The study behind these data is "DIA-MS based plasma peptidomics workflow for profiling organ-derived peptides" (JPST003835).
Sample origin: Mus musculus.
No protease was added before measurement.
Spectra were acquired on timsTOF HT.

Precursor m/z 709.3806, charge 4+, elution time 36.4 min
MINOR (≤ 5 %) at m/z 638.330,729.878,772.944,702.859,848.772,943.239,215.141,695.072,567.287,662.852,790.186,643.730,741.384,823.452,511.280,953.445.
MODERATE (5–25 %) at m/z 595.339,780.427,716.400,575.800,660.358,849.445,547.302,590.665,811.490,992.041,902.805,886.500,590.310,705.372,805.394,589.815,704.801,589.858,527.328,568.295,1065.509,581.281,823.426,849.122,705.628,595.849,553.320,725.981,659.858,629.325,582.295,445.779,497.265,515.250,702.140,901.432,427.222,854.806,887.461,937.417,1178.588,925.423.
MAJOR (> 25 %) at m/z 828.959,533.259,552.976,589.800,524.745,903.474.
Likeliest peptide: KYYRQNPDIPQLEPSDYLRRLVA (highly likely, 90%)
Molecular formula: C128H200N36O37
Theoretical neutral mass: 2833.4875 Da
Mass error: +2.0 ppm
Cleavages seen: 9 of 22
From protein: Peroxisomal bifunctional enzyme (Ehhadh, Q9DBM2)
Peak labels: b6 2+ 427.222, y7 2+ 445.779, b8-NH3 2+ 524.745, b8 2+ 533.259, y14 3+ 552.976, b9-NH3 2+ 581.281, b9 2+ 589.800, y15 3+ 590.665, y10 2+ 595.339, b10-H2O 2+ 629.325, b10 2+ 638.330, y11 2+ 659.858, y12 2+ 716.400, y13 2+ 780.427, b13 2+ 823.426, y14 2+ 828.959, y22 3+ 902.805, b8 1065.509, b9 1178.588